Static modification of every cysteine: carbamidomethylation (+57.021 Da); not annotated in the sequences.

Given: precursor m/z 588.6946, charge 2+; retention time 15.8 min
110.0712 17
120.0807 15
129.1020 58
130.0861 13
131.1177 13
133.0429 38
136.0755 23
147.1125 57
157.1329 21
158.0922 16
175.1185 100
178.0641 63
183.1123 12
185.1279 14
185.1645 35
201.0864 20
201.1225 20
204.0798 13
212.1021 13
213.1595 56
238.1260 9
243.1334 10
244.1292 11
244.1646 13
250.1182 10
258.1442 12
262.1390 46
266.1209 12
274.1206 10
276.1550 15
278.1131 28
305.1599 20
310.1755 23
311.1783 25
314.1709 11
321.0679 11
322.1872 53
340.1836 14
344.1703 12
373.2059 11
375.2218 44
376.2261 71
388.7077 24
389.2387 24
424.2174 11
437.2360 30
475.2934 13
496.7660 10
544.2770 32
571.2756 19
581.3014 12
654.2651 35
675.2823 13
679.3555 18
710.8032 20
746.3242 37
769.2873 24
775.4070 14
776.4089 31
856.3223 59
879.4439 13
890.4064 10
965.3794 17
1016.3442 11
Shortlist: {"CCSDGCDFR": "very strong"}
Mods: only the fixed ones | Calculated monoisotopic mass: 1175.3794 Da | Cleavages seen: 6 of 8 | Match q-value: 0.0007 | Protein match: Uncharacterized protein LOC116308182 (LOC116308182, A0A6P8J442) | Location: 137-145 | Neutral mass: 1175.375 Da | Order not fixed by the main ion series: G5-D7
Peak identities:
110.0712 17 ?
120.0807 15 immonium F
129.1020 58 ?
130.0861 13 ?
131.1177 13 ?
133.0429 38 a1+
136.0755 23 ?
147.1125 57 ?
157.1329 21 ?
158.0922 16 y1-NH3+
175.1185 100 y1+
178.0641 63 ?
183.1123 12 ?
185.1279 14 ?
185.1645 35 ?
201.0864 20 ?
201.1225 20 ?
204.0798 13 ?
212.1021 13 ?
213.1595 56 ?
238.1260 9 ?
243.1334 10 ?
244.1292 11 ?
244.1646 13 ?
250.1182 10 ?
258.1442 12 ?
262.1390 46 ?
266.1209 12 ?
274.1206 10 ?
276.1550 15 ?
278.1131 28 ?
305.1599 20 y2-NH3+
310.1755 23 ?
311.1783 25 ?
314.1709 11 ?
321.0679 11 b2+
322.1872 53 y2+
340.1836 14 ?
344.1703 12 ?
373.2059 11 ?
375.2218 44 ?
376.2261 71 ?
388.7077 24 ?
389.2387 24 ?
424.2174 11 ?
437.2360 30 ?
475.2934 13 ?
496.7660 10 ?
544.2770 32 ?
571.2756 19 ?
581.3014 12 ?
654.2651 35 y5+
675.2823 13 ?
679.3555 18 ?
710.8032 20 ?
746.3242 37 ?
769.2873 24 y6+
775.4070 14 ?
776.4089 31 ?
856.3223 59 y7+
879.4439 13 ?
890.4064 10 ?
965.3794 17 ?
1016.3442 11 y8+

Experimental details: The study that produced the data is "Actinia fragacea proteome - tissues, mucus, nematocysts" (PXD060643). Sample species: Actinia fragacea. Sample conditions: material: nematocysts; extract: SDT buffer protein extract, trypsin digest. Enzymatic digestion was performed using trypsin. MS instrument: Q Exactive HF.